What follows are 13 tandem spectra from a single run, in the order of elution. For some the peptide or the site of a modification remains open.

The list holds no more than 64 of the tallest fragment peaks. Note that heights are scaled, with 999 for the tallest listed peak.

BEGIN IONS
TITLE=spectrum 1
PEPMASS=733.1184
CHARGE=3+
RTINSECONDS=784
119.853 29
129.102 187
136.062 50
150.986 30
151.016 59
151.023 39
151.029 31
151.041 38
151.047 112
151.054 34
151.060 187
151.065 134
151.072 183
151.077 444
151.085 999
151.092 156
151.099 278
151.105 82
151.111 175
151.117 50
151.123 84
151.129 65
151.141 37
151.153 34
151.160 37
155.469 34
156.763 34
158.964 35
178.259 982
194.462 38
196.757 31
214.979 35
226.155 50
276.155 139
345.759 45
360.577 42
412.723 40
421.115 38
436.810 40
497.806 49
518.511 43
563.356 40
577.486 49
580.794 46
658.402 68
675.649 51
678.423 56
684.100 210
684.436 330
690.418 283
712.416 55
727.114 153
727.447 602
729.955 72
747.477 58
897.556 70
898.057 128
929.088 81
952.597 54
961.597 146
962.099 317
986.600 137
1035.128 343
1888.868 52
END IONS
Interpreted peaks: 276.155: y2; 747.477: y6; 729.955: y13^2+; 929.088: y17^2+; 986.600: y18^2+; 1035.128: y19^2+; 690.418: y19^3+; 226.155: b2; 497.806: b10^2+; 897.556: b17^2+; 961.597: b18^2+; 952.597: b18-H2O^2+; 727.114: precursor-H2O^3+; 727.447: precursor-NH3^3+; 898.057: b17^2+ isotope; 962.099: b18^2+ isotope
Best candidate: KPDAAKKGVVKAEKSKKKKE, fairly high, 90%

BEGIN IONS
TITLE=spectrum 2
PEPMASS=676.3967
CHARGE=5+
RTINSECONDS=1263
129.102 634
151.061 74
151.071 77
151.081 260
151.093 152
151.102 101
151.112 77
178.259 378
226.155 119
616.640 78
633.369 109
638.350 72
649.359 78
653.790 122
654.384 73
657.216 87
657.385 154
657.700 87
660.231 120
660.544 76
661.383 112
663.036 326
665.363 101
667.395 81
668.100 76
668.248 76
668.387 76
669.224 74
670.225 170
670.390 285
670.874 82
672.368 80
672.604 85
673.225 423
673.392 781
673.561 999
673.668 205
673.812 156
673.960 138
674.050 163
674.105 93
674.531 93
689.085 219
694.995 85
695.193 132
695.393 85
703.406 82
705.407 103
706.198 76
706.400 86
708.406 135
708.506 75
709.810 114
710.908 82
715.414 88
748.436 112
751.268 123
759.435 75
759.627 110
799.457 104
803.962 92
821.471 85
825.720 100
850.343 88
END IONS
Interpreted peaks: none
Best candidate: unassigned

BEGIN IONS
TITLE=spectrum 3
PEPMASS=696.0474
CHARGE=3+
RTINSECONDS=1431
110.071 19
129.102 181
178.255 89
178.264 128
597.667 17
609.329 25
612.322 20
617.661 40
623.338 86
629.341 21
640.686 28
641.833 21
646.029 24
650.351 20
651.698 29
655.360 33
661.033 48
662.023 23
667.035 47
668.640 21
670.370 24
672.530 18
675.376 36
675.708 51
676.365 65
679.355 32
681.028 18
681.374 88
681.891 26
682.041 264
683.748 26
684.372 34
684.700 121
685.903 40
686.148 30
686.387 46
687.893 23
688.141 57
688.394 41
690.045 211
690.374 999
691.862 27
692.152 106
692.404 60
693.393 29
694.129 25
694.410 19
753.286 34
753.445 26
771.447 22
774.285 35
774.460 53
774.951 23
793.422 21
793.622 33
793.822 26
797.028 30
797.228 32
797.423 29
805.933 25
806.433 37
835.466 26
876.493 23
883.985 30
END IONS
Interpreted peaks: 876.493: y8; 883.985: y15^2+; 805.933: b13^2+; 797.423: b13-NH3^2+; 690.045: precursor-H2O^3+; 690.374: precursor-NH3^3+; 806.433: b13^2+ isotope
Best candidate: YRRRLSYNTASNKTRLS, low, 60%

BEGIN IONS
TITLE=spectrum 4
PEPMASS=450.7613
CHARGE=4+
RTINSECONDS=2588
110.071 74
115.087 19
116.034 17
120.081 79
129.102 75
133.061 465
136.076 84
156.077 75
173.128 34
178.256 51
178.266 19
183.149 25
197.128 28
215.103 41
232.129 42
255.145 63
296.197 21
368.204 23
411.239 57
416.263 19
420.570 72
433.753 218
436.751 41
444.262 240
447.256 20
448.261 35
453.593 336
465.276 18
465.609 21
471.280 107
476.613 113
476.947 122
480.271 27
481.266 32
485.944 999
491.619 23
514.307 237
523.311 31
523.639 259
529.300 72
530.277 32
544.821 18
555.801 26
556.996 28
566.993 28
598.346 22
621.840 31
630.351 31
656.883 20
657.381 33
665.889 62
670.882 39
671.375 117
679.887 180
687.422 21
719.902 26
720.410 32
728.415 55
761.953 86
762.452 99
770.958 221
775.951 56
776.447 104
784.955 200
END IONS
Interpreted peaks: 133.061: y1; 232.129: y2; 481.266: b8^2+; 630.351: b11^2+; 420.570: b11^3+; 679.887: b12^2+; 453.593: b12^3+; 728.415: b13^2+; 485.944: b13^3+; 784.955: b14^2+; 523.639: b14^3+; 116.034: y1-NH3; 215.103: y2-NH3; 621.840: b11-NH3^2+; 670.882: b12-H2O^2+; 671.375: b12-NH3^2+; 719.902: b13-NH3^2+; 775.951: b14-H2O^2+; 776.447: b14-NH3^2+; 197.128: VP internal; 136.076: imm Y
Best candidate: YSIVRRADRAAVPIVN, fairly high, 90%

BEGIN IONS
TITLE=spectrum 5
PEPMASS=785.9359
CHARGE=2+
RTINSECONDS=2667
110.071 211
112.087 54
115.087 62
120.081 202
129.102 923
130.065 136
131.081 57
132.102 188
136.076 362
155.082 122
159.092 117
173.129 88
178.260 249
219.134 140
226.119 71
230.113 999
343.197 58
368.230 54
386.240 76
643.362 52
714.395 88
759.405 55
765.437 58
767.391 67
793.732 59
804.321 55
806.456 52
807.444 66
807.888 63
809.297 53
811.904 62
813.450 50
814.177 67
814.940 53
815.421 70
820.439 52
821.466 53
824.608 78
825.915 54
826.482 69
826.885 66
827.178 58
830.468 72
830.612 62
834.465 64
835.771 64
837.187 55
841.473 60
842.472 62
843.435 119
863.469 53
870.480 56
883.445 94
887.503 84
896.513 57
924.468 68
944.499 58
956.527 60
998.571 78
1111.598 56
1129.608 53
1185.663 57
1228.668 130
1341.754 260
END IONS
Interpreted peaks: 230.113: y3; 343.197: y4; 386.240: b4; 813.450: b8; 870.480: b9; 998.571: b10; 1129.608: b11; 1228.668: b12; 1341.754: b13; 368.230: b4-H2O; 1111.598: b11-H2O; 129.102: a2; 842.472: a9
Best candidate: GVKTIEANGKMVIPGG, fairly high, 90%

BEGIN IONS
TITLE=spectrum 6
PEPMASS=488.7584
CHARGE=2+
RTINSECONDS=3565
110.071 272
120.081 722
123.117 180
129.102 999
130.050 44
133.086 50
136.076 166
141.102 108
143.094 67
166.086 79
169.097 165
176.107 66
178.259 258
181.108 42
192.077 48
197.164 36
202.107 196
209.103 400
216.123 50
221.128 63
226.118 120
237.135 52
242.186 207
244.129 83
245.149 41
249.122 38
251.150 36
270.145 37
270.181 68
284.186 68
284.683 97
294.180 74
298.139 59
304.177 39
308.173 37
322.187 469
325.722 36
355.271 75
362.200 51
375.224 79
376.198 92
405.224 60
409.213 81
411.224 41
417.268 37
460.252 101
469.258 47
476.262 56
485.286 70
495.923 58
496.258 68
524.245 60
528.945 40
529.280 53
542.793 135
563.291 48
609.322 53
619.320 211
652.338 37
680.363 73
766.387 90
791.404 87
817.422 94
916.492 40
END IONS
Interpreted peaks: none
Best candidate: no reliable match

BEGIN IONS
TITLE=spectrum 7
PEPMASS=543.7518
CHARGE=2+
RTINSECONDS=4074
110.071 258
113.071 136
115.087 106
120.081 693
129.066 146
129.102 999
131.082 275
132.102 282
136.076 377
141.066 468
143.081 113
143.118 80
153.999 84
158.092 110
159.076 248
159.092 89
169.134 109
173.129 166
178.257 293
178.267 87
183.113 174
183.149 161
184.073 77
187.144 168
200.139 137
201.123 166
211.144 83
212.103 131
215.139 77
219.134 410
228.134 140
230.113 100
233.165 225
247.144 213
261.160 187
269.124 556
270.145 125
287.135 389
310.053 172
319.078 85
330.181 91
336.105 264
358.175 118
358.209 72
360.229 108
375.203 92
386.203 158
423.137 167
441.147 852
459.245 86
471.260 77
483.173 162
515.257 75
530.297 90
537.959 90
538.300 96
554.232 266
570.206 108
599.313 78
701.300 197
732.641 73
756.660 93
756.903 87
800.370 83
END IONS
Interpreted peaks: none
Best candidate: no confident match

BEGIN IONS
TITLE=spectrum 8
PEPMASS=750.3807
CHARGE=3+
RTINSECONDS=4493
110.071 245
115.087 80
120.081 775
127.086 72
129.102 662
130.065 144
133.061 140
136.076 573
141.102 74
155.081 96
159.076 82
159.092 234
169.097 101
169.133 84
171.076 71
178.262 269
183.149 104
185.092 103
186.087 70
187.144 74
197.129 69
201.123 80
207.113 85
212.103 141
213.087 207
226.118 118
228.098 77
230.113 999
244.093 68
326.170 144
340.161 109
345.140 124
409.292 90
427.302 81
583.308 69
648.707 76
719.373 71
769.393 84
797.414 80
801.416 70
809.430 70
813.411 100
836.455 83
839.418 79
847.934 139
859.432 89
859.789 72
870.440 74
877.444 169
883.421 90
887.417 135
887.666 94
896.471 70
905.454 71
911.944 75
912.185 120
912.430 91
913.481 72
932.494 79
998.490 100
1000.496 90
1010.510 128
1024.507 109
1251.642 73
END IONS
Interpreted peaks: 133.061: y1; 230.113: y2; 345.140: y3; 998.490: y8; 159.076: b2; 877.444: b8; 1024.507: b9; 1251.642: b11; 719.373: b12^2+; 847.934: b14^2+; 896.471: b15^2+; 1010.510: b17^2+; 212.103: y2-H2O; 213.087: y2-NH3; 228.098: b3-H2O; 859.432: b8-H2O; 839.418: b14-NH3^2+; 326.170: PLD internal; 120.081: imm F; 159.092: imm W
Best candidate: GTSFENKIFLNWKEPLDPN, high, 99%

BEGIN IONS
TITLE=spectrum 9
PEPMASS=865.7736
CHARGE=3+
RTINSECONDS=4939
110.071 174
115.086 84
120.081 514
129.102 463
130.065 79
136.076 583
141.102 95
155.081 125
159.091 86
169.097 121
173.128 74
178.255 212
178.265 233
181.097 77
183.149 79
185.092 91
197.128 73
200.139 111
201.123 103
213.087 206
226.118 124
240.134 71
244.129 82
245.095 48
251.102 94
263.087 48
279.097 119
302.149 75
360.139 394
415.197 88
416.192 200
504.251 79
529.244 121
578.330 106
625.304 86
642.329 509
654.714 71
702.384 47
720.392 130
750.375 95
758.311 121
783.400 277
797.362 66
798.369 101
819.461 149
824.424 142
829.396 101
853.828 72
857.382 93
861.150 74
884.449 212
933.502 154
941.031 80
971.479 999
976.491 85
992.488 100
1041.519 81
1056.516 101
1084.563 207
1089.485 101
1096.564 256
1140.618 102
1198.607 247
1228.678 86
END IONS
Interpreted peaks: 263.087: y2; 360.139: y3; 783.400: y7; 884.449: y8; 971.479: y9; 1084.563: y10; 1198.607: y11; 750.375: y14^2+; 279.097: b2; 720.392: b6; 819.461: b7; 933.502: b8; 1096.564: b9; 702.384: b6-H2O; 251.102: a2; 155.081: PG internal; 173.128: LS-CO internal; 185.092: PD-CO internal; 201.123: LS internal; 213.087: PD internal; 302.149: PGF internal; 416.192: PGFN internal; 120.081: imm F; 136.076: imm Y
Best candidate: YDLSKLVNYPGFNISTPRGIPDE, high, 99%

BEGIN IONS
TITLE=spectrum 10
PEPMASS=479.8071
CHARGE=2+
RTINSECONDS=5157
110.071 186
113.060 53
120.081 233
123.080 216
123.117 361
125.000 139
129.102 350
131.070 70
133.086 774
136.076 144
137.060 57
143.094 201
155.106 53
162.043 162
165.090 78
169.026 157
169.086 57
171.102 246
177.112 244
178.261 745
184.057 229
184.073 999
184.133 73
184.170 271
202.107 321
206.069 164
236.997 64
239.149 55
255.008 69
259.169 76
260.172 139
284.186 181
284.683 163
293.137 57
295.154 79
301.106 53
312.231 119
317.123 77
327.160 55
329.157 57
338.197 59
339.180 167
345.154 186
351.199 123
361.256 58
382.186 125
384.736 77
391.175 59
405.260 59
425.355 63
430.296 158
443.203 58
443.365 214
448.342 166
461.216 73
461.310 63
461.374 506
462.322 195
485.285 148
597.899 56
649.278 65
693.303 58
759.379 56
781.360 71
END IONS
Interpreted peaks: none
Best candidate: unidentified

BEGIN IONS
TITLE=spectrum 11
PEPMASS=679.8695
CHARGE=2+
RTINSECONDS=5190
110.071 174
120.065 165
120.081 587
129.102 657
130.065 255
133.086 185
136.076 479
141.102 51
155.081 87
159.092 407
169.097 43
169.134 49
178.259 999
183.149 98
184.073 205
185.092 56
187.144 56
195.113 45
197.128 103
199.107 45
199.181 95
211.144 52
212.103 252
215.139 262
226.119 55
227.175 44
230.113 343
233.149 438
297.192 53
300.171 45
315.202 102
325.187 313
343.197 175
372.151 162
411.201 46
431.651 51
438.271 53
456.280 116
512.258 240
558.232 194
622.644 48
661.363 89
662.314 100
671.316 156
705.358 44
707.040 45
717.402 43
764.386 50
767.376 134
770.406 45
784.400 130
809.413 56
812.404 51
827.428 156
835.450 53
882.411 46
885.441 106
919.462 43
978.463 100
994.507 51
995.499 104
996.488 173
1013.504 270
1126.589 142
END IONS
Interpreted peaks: 120.065: y1; 233.149: y2; 230.113: b3; 343.197: b4; 456.280: b5; 827.428: b8; 1013.504: b9; 1126.589: b10; 215.139: y2-H2O; 885.441: y7-H2O; 212.103: b3-H2O; 325.187: b4-H2O; 438.271: b5-H2O; 809.413: b8-H2O; 995.499: b9-H2O; 315.202: a4; 372.151: NEQ internal; 558.232: NEQW internal; 159.092: imm W
Best candidate: GATLINEQWLLT, high, 99%

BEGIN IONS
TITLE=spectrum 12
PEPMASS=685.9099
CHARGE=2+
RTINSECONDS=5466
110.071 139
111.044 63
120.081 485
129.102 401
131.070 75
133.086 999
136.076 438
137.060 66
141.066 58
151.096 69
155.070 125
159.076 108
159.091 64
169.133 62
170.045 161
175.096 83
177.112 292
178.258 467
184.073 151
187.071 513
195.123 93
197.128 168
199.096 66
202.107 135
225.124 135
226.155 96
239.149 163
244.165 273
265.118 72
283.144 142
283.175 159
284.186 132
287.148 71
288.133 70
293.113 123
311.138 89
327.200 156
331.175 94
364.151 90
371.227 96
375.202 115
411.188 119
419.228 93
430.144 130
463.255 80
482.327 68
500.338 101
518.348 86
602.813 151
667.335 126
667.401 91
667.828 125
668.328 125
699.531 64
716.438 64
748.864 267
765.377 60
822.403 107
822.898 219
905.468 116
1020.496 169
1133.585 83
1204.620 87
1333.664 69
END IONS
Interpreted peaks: none
Best candidate: unidentified

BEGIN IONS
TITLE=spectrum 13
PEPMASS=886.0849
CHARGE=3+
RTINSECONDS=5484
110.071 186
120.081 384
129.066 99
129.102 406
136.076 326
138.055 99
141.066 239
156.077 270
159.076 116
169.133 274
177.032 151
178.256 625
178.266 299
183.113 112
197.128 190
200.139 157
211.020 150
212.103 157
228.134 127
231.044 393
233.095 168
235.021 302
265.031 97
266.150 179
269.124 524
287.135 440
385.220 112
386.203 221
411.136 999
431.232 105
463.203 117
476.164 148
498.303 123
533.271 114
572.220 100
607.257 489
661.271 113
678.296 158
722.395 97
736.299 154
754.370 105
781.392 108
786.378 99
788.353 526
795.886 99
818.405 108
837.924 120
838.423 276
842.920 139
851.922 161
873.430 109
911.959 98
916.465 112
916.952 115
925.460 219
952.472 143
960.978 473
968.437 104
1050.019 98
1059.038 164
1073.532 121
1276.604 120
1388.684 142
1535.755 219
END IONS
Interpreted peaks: none
Best candidate: not identified

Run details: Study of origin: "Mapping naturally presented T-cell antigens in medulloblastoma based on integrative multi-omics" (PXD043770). Species: Homo sapiens. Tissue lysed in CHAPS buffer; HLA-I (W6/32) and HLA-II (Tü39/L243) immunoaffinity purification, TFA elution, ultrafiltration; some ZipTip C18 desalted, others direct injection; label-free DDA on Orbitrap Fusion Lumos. Experimental condition: material: brain tumor tissue; clinical group: medulloblastoma; extract: HLA class II immunoprecipitation (Tü39 and L243). No protease step here; the peptides were measured undigested. Note that the data were acquired on Orbitrap Fusion Lumos with HCD fragmentation.